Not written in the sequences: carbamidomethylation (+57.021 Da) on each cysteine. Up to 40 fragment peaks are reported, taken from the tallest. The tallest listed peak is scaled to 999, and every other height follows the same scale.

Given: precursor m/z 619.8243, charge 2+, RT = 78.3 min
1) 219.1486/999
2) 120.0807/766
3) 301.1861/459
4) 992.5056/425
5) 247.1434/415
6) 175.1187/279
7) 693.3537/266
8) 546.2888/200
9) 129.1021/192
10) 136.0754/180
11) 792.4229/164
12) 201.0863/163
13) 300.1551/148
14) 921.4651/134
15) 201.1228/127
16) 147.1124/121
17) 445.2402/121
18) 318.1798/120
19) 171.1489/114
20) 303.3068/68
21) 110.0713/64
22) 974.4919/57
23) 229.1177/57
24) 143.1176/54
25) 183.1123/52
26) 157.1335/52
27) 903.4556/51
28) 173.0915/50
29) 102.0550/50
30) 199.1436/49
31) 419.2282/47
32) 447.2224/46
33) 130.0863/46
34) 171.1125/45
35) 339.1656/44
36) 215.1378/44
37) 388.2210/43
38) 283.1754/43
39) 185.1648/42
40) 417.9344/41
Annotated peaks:
y1 +K 147.1124
y3 +PG 301.1861
y4 +S 388.2210
y5 +G 445.2402
y8 +VFT 792.4229
y9 +E 921.4651
y10 +A 992.5056
b2 +FV 247.1434
b3 +A 318.1798
b4 +E 447.2224
b5 +V 546.2888
b6 +F 693.3537
y1-H2O 129.1021
y1-NH3 130.0863
y3-H2O 283.1754
y9-H2O 903.4556
y10-H2O 974.4919
a2 219.1486
a4 419.2282
int VA-CO 143.1176
int VA 171.1125
int AE-CO 173.0915
int AE 201.0863
int EV-CO 201.1228
int EV 229.1177
int VAE 300.1551
imm. E 102.0550
imm. F 120.0807
Matches:
  FVAEVFTGSPGK (99%)
PTMs: none
Precursor error: -0.2 ppm
Termini: one end was not made by the enzyme
Order taken from the database: F1-V2, P10-G11

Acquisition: Proteins were digested with trypsin. Acquisition was done on Q Exactive HF.